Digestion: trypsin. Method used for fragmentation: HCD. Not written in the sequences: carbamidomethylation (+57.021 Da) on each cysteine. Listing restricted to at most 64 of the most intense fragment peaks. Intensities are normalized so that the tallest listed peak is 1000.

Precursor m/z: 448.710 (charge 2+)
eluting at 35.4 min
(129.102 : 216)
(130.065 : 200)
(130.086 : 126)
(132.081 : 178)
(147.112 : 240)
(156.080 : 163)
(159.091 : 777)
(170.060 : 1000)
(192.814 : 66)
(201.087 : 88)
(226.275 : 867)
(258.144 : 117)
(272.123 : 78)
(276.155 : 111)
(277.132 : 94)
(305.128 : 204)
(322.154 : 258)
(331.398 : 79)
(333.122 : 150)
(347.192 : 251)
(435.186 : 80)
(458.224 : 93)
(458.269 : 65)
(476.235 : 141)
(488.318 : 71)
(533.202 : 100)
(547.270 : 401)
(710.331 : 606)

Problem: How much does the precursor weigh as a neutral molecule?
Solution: Multiplying (m/z − 1.00728) by 2 gives a neutral mass of 895.405 Da.

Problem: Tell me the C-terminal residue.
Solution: K (lysine).

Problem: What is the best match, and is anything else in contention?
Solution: WYAEAEK
Chance of being right: 0.99

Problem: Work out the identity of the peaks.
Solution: 147.112 y1, 276.155 y2, 347.192 y3, 476.235 y4, 547.270 y5, 710.331 y6, 129.102 y1-18, 130.086 y1-17, 258.144 y2-18, 458.224 y4-18, 322.154 a2, 201.087 int(AE), 272.123 int(AEA), 435.186 int(YAEA), 159.091 imm W

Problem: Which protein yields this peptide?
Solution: Chlorophyll a-b binding protein, chloroplastic (Q8S567, Chlamydomonas reinhardtii), residues 65 to 71; it is shared, with other genes numbering 1.

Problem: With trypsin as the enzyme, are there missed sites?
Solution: It has none.